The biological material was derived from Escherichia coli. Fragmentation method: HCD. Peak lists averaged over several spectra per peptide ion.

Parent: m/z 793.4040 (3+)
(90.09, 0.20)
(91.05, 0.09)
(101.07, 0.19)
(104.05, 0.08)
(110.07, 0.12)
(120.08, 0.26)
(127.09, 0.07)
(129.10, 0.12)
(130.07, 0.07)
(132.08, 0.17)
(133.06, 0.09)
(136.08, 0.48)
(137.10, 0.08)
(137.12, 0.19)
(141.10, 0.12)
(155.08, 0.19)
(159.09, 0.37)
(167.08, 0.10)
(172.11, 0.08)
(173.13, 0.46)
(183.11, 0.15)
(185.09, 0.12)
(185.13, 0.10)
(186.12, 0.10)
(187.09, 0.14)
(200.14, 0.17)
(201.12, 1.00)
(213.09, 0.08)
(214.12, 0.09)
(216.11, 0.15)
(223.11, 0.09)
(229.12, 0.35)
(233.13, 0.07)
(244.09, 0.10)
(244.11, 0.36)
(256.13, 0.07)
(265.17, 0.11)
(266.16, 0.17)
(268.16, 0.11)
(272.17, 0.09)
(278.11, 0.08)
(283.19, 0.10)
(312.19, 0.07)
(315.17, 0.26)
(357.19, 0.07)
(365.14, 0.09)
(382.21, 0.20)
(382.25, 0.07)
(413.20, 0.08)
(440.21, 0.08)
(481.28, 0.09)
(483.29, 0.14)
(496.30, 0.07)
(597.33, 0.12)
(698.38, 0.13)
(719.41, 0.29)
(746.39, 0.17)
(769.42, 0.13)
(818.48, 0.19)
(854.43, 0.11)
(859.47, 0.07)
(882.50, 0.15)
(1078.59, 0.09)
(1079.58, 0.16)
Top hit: SINLMEMPGLNVGYLSYNVQK(+8) 0.90
PTMs: a heavy SILAC label on K21; Monoisotopic mass: 2377.1901 Da; Share of listed intensity explained: 40%; Organism: Escherichia coli; Residues whose order the peaks leave open: S1-I2, L4-Y14, S16-Y17, Q20-K21
Assigned peaks: 283.19 (y2), 382.25 (y3), 496.30 (y4), 746.39 (y6), 859.47 (y7), 201.12 (b2), 315.17 (b3), 137.12 (y1-H2O), 265.17 (y2-H2O), 266.16 (y2-NH3), 183.11 (b2-H2O), 173.13 (a2), 268.16 (PGL internal), 365.14 (SYN internal), 382.21 (PGLN internal), 481.28 (PGLNV internal), 101.07 (imm Q), 104.05 (imm M), 136.08 (imm Y)